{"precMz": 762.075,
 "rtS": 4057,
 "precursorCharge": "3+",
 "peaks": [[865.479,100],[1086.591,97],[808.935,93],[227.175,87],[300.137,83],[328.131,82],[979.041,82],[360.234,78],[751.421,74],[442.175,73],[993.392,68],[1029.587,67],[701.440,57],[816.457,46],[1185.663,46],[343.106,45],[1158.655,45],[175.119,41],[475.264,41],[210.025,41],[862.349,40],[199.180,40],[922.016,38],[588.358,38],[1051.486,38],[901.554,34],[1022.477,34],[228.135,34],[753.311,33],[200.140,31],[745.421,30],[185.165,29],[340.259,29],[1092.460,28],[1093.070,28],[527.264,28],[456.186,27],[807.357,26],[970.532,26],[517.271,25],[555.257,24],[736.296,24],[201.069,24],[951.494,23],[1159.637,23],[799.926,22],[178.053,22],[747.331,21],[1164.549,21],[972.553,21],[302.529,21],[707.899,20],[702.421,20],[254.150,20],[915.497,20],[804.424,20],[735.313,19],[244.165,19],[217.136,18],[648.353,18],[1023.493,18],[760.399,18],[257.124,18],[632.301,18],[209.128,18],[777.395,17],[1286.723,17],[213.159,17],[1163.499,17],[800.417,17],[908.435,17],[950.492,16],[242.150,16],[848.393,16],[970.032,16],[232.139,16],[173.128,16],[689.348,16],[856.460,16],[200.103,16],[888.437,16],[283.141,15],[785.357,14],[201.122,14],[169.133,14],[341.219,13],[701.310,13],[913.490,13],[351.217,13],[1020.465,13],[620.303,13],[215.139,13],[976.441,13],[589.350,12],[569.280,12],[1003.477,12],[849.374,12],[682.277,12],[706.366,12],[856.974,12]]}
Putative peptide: VC[Nethylmaleimide]NLIDSGAKEGASILLDGRK
Posterior probability: 0.90
PTMs: N-ethylmaleimide on C2
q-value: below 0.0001
Source protein: Methylmalonate-semialdehyde/malonate-semialdehyde dehydrogenase [acylating], mitochondrial (Aldh6a1, Q02253)
Location: 367-387
Organism: Rattus norvegicus
Labelled peaks:
ion	m/z
y17++	865.48
y16++	808.94
a2	300.14
b2	328.13
y19++	979.04
y3	360.23
y15++	751.42
b3	442.18
y10	1029.59
y6	701.44
y11	1158.66
y4	475.26
y18++	922.02
y8	901.55
internal-ILL	340.26
y20++	1093.07
a4	527.26
y19-NH3++	970.53
b4	555.26
y16-H2O++	799.93
y14++	707.90
y12	1286.72
y16-NH3++	800.42
y19-H2O++	970.03
y17-H2O++	856.46
internal-NLI	341.22
y18-NH3++	913.49
y6++	351.22
y17-NH3++	856.97
Another precursor seems to contribute: QFYDQALQQAVMDDDANNAK/3 at m/z 762.34, with y5 517.27, y6 632.30, y7 747.33, y8 862.35, y9 993.39, y10 1092.46, y11 1163.50

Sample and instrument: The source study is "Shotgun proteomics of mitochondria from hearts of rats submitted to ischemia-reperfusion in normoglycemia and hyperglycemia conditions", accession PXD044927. The biological source of the sample is Rattus norvegicus. Recorded for this sample: material: cardiac mitochondria; treatment: ex vivo ischemia-reperfusion; medium: hyperglycemic Krebs-Henseleit buffer. The proteins were cleaved with trypsin. Mass spectrometer used: Q Exactive HF.